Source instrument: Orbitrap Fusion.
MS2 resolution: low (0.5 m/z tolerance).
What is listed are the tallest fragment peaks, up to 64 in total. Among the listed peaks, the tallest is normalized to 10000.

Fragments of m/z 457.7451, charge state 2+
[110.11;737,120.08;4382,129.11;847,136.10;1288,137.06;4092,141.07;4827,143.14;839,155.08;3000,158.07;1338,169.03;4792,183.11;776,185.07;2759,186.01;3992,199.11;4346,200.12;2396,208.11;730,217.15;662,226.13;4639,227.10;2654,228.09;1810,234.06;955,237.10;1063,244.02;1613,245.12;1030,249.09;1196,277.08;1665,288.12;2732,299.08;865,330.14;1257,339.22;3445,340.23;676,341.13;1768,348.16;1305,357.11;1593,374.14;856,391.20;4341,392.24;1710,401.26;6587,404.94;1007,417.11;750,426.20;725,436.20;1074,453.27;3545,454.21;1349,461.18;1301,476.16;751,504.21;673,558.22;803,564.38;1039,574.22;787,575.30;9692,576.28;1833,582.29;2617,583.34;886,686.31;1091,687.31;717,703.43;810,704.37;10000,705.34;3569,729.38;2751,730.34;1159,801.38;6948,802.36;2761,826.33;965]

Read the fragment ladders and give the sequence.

With a charge of 2+, the precursor at m/z 457.7451 amounts to 913.476 Da as a neutral molecule.

y fragments, read from the C-terminus, starting with one water and one proton (19.018):
y? 155.08: +136.06 = a gap (residues unknown)
y? 226.13: +71.05 = A
y? 339.22: +113.09 = L/I
y? 453.27: +114.05 = N
y? 582.29: +129.02 = E
y? 729.38: +147.09 = F
End of the y ladder to MH+: 185.10 = a gap that fits A + N, or G + K/Q (order open)

Result: [185.10]FENLA[136.06], incomplete where a mass is shown. Any L could be I.

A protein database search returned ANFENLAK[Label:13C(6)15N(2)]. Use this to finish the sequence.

185.10 = AN (calculated 185.080)
136.06 = K[Label:13C(6)15N(2)] (calculated 136.109)
Whole peptide: calculated 913.475 Da, measured 913.476.

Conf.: very high
Interpreted peaks:
| m/z | ion |
|---|---|
| 169.03 | b2-NH3 |
| 226.13 | y2 |
| 120.08 | F immonium |
| 137.06 | y1-H2O |
| 186.01 | b2 |
| 453.27 | y4 |
| 339.22 | y3 |
| 155.08 | y1 |
| 729.38 | y6 |
| 582.29 | y5 |
| 454.21 | y4 iso1 |
| 158.07 | a2 |
| 730.34 | y6 iso1 |
| 436.20 | y4-NH3 |
| 583.34 | y5 iso1 |
| 558.22 | b5-H2O |
| 208.11 | y2-H2O |